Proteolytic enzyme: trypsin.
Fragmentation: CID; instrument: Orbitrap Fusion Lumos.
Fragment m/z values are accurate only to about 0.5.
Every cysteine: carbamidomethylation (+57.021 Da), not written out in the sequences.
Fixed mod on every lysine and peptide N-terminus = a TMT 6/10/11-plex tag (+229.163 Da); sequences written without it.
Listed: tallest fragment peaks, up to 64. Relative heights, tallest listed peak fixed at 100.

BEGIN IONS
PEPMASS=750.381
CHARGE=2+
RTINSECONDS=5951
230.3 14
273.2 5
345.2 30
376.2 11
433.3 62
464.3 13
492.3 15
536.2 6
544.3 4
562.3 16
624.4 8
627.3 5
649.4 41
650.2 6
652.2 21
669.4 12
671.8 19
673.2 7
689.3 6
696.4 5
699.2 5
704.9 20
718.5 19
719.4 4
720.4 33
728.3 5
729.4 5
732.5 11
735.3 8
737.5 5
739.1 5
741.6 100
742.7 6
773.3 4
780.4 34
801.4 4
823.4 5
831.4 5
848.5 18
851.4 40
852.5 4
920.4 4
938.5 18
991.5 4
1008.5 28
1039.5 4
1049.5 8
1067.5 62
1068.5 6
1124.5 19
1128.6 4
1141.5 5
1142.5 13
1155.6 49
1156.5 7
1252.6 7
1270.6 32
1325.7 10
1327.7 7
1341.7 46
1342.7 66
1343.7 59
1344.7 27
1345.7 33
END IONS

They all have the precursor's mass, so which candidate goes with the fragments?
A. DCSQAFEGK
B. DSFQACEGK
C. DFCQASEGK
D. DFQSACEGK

Choice C, DFCQASEGK.

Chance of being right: 0.99
Interpreted peaks: 376.2: y1; 433.3: y2; 562.3: y3; 649.4: y4; 720.4: y5; 848.5: y6; 1008.5: y7; 1155.6: y8; 345.2: b1; 492.3: b2; 652.2: b3; 780.4: b4; 851.4: b5; 938.5: b6; 1067.5: b7; 1124.5: b8; 544.3: y3-H2O; 831.4: y6-NH3; 991.5: y7-NH3; 920.4: b6-H2O; 1049.5: b7-H2O; 464.3: a2; 624.4: a3; 823.4: a5; 1039.5: a7; 741.6: precursor-H2O²⁺; 650.2: y4+i; 852.5: b5+i; 1068.5: b7+i; 1156.5: y8+i